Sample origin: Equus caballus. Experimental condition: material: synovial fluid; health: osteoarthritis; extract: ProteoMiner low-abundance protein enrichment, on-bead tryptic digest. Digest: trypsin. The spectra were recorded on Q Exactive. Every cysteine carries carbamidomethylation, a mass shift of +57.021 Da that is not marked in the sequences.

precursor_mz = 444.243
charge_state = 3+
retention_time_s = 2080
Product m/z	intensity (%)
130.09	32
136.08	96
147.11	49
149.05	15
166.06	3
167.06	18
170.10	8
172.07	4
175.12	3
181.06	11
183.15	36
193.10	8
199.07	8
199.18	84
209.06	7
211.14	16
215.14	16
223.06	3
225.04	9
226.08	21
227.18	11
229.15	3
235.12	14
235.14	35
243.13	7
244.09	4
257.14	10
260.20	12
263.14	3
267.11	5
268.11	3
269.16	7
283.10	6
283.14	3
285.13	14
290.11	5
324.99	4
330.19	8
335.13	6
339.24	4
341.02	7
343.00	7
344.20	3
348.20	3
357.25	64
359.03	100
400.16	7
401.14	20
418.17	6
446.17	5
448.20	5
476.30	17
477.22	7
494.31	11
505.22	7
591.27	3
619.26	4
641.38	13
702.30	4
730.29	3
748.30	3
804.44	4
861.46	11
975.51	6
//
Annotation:
m/z 147.11: y1 +K
m/z 260.20: y2 +I
m/z 357.25: y3 +P
m/z 494.31: y4 +H
m/z 641.38: y5 +F
m/z 804.44: y6 +Y
m/z 861.46: y7 +G
m/z 975.51: y8 +N
m/z 227.18: b2 +LI
m/z 130.09: y1-NH3
m/z 339.24: y3-H2O
m/z 476.30: y4-H2O
m/z 199.18: a2
m/z 172.07: int NG
m/z 183.15: int PI-CO
m/z 211.14: int PI
m/z 215.14: int IE-CO
m/z 226.08: int EN-H2O
m/z 235.12: int HP
m/z 243.13: int IE
m/z 244.09: int EN
m/z 257.14: int FH-CO
m/z 285.13: int FH
m/z 335.13: int NGY
m/z 348.20: int HPI
m/z 448.20: int YFH
m/z 505.22: int GYFH
m/z 136.08: immonium Y
Proposed sequence: LIENGYFHPIK - 0.99
Mods: none
Formula: C64H95N15O16
Protein match: Coagulation factor XIII B chain (F13B, A0A9L0S2P1)
Position in protein: 272-282
Observed mass: 1329.707 Da
Stretches of unproven order: none